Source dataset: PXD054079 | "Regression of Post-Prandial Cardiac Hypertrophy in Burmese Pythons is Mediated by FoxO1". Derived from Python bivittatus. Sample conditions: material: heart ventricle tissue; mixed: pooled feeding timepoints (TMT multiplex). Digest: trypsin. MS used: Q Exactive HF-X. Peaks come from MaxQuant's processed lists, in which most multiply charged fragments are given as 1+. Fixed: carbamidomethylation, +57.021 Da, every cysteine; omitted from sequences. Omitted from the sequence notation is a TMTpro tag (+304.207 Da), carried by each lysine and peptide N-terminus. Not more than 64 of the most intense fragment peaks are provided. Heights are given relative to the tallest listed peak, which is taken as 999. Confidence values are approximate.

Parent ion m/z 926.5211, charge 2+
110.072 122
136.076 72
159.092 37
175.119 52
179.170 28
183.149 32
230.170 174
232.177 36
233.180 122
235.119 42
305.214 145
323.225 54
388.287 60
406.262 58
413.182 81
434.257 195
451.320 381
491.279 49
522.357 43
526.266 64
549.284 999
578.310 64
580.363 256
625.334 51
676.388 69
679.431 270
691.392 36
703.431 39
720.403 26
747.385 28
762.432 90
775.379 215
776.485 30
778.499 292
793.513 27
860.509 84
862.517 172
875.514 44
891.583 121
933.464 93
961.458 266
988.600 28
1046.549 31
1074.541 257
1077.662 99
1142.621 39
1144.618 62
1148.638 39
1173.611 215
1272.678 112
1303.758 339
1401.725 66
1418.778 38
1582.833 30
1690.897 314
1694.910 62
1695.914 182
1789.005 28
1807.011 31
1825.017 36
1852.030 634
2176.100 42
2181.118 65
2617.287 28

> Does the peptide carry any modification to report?
No reportable modification.

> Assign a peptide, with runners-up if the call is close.
EDPEWIVVEK
How sure: 99%

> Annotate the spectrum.
451.320 -> y1, 580.363 -> y2, 679.431 -> y3, 778.499 -> y4, 891.583 -> y5, 1077.662 -> y6, 1303.758 -> y8, 1418.778 -> y9, 434.257 -> b1, 549.284 -> b2, 775.379 -> b4, 961.458 -> b5, 1074.541 -> b6, 1173.611 -> b7, 1272.678 -> b8, 1401.725 -> b9, 406.262 -> a1, 747.385 -> a4, 933.464 -> a5, 1046.549 -> a6, 1852.030 -> parent, 413.182 -> internal PEW, 526.266 -> internal PEWI, 625.334 -> internal PEWIV, 159.092 -> immonium W, 305.214 -> cleaved tag

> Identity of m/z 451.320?
The ion y1 gives the peak at m/z 451.320; it corresponds to the last residue (K), charge 1+.

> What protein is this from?
Reticulocalbin-2 (RCN2, A0A9F2WDB7), residues 157 to 166.

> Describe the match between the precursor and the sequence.
With a calculated m/z of 926.5210, the error comes to +0.1 ppm.

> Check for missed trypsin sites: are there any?
None present.